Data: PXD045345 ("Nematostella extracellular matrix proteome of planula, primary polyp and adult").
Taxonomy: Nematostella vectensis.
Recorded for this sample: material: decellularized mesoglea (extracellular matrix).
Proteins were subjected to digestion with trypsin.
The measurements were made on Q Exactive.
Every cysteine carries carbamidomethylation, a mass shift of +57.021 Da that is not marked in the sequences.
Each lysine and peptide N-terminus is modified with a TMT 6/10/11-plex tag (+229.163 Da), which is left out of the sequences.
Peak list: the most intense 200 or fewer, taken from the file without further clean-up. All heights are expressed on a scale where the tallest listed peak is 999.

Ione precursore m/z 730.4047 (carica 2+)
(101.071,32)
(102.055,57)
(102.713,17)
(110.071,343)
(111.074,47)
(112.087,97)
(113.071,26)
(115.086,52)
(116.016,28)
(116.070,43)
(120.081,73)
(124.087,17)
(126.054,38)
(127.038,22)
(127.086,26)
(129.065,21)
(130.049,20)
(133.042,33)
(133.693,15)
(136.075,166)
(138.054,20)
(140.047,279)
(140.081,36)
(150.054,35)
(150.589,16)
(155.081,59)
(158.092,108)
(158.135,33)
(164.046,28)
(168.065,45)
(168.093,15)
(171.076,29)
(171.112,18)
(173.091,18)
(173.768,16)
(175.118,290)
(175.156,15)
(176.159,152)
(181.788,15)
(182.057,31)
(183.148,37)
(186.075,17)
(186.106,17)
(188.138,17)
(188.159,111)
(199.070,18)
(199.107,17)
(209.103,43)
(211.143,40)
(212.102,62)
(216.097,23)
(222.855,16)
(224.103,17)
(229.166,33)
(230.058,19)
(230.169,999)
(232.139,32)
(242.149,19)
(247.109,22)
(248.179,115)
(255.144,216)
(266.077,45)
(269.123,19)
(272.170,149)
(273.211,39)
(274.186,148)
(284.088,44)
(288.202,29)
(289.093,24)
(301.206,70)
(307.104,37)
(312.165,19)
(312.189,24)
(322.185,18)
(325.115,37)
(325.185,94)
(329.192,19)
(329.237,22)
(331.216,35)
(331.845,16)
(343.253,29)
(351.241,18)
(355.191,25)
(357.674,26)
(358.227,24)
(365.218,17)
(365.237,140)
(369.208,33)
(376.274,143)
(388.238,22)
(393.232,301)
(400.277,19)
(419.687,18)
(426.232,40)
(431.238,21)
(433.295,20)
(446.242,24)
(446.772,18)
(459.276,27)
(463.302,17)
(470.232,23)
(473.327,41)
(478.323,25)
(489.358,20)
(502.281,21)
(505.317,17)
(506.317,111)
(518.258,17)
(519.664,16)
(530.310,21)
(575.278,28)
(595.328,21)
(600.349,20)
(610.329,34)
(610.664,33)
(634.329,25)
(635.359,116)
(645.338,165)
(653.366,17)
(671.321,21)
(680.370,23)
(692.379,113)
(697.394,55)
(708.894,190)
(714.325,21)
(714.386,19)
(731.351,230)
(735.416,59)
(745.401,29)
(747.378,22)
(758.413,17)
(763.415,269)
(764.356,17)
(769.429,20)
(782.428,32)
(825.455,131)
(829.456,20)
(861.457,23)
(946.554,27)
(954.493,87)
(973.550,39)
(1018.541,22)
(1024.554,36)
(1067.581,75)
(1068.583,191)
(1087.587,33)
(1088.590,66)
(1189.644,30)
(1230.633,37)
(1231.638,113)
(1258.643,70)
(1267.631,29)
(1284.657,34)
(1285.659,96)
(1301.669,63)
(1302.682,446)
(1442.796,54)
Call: YLQ(deam)GAPLNTPR
Confidence: high, 99%
Modifications: deamidation on Q3
Chemical formula: C63[13C]4H107N16[15N]O19
Calculated monoisotopic mass: 1458.8034 Da
Mass error: -5.8 ppm
Bonds covered: 10 of 10
Neutral mass: 1458.795 Da
Fragment annotation:
Imm-R-NH3	112.087
Imm-Y	136.075
y1-NH3+	158.092
y1+	175.118
cleaved tag	230.169
y2-NH3+	255.144
y2+	272.170
PLN internal	325.185
a1+	365.237
b1+	393.232
PLNT internal	426.232
y4-NH3+	470.232
a2+	478.323
b2+	506.317
y5+	600.349
b3+	635.359
y6-NH3+	680.370
b4+	692.379
y6+	697.394
a5+	735.416
b5-H2O+	745.401
b5+	763.415
y8+	825.455
y9+	954.493
b7+	973.550
y10+	1067.581
b8+	1087.587